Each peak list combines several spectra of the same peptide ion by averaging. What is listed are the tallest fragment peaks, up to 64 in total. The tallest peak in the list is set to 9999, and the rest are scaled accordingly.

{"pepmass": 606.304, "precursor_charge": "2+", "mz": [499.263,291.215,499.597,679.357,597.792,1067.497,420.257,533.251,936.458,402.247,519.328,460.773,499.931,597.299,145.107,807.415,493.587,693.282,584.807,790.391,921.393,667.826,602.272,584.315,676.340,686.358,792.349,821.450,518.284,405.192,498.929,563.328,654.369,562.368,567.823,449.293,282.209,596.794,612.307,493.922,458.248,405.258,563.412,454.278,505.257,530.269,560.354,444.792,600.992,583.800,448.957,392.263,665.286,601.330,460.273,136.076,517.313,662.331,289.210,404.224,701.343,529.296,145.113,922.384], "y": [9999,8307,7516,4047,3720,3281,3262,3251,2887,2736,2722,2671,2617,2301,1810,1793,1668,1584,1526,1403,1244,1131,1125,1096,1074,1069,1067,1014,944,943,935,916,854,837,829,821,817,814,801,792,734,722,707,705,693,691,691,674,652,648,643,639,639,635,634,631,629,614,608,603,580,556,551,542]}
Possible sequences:
  [iTRAQ4plex]-MEQC[Carbamidomethyl]VEK[iTRAQ4plex], very high
Modified residues: an iTRAQ 4-plex tag on the N-terminus, carbamidomethylation on C4 and an iTRAQ 4-plex tag on K7; Chemical formula: C44[13C]6H86N12[15N]2O16S2; Calculated monoisotopic mass: 1210.5930 Da; Matched intensity: 44%; Bond coverage: 6 of 6
Assigned peaks:
  291.22 y1
  679.36 y4
  597.79 p-17^2
  420.26 y2
  533.25 b3
  936.46 y6
  402.25 y2-18
  519.33 y3
  597.30 p-18^2
  145.11 tag ion
  807.42 y5
  693.28 b4
  790.39 y5-17
  921.39 b6
  792.35 b5
  405.19 b2
  505.26 a3
  665.29 a4
  662.33 y4-17
  922.38 b6 13C

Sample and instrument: Sample origin: Plasmodium falciparum. Peptide fragmentation: HCD.